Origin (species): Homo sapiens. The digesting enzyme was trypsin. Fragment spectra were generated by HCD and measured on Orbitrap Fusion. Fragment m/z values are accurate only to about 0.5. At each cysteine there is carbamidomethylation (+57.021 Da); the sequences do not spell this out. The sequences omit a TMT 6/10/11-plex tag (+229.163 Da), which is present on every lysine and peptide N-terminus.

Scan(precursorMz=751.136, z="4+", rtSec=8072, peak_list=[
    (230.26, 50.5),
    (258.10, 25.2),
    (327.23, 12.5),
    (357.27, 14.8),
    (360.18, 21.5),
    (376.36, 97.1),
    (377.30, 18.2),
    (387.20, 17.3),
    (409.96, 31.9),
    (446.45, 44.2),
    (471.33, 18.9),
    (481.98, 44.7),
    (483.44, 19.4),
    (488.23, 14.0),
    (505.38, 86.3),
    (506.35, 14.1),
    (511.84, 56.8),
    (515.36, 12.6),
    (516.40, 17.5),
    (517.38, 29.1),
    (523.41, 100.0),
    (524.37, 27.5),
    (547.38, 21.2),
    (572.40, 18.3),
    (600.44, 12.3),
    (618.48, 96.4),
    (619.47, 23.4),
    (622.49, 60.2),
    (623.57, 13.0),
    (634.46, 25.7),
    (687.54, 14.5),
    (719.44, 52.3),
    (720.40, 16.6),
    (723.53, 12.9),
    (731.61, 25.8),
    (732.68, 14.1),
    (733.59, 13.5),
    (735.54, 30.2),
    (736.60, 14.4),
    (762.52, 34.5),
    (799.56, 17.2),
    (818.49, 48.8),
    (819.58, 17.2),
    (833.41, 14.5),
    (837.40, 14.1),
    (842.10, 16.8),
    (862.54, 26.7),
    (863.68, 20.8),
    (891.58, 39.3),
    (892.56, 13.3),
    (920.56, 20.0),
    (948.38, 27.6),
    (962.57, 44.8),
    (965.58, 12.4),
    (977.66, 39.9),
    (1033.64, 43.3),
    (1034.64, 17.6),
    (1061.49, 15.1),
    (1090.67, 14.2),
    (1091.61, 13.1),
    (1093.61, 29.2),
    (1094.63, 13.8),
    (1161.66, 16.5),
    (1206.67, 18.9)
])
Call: VADGM[Oxidation]VFGALLPCEECSGQLVFK
Confidence: confident
Modifications: oxidation on M5; Molecular formula: C127[13C]8H215N29[15N]2O39S3; Theoretical neutral mass: 3000.5165 Da; Share of listed intensity explained: 41%; Cleavages seen: 13 of 22; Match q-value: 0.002; Observed mass: 3000.515 Da
Ion assignments:
376.36  y1
523.41  y2
622.49  y3
735.54  y4
920.56  y6
842.10  y12^2
515.36  b3
572.40  b4
719.44  b5
818.49  b6
409.96  b6^2
965.58  b7
1093.61  b9
1206.67  b10
505.38  y2-H2O
377.30  y1 isotope
524.37  y2 isotope
623.57  y3 isotope
720.40  b5 isotope
736.60  y4 isotope
819.58  b6 isotope
1094.63  b9 isotope